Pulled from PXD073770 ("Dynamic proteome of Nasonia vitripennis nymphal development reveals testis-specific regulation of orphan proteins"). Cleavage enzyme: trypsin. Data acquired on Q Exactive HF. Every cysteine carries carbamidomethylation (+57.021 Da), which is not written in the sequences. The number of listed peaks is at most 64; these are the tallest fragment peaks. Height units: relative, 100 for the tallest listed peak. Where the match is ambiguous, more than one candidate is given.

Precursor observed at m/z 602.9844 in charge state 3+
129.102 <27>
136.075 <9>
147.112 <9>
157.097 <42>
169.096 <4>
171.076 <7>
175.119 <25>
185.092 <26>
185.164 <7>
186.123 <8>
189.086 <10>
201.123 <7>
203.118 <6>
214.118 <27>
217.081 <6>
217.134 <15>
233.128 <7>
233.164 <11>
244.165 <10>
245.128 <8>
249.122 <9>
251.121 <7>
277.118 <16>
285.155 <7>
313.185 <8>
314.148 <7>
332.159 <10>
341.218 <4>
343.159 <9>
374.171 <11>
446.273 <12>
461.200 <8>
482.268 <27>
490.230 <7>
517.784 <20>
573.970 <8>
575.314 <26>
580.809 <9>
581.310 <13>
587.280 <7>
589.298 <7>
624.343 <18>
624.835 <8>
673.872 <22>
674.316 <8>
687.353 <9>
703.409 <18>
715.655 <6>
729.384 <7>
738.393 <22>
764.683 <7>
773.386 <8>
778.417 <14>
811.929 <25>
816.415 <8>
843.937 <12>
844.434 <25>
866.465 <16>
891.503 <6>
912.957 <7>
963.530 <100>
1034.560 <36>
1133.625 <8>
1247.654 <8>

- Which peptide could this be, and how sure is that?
  * SPFEVNVAPYKESAIR	almost certain

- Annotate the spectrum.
  Y immonium = 136.08, a2+ = 157.10, internal AP = 169.10, y1+ = 175.12, b2+ = 185.09, internal VN-CO = 186.12, internal ES-CO = 189.09, internal VN = 214.12, internal ES = 217.08, internal PF-CO = 217.13, internal PF = 245.13, internal FE-CO = 249.12, internal FE = 277.12, internal NVA = 285.16, internal VNV = 313.19, b3-H2O+ = 314.15, b3+ = 332.16, internal EVN = 343.16, internal PFE = 374.17, y4+ = 446.27, b4+ = 461.20, y8++ = 482.27, internal FEVN = 490.23, y9++ = 517.78, y15+++ = 573.97, y5+ = 575.31, internal PFEVN = 587.28, y11++ = 624.34, y12++ = 673.87, b6+ = 674.32, y6+ = 703.41, y13-H2O++ = 729.38, y13++ = 738.39, b7+ = 773.39, y14++ = 811.93, b8+ = 844.43, y7+ = 866.47, y8+ = 963.53, y9+ = 1034.56, y10+ = 1133.63, y11+ = 1247.65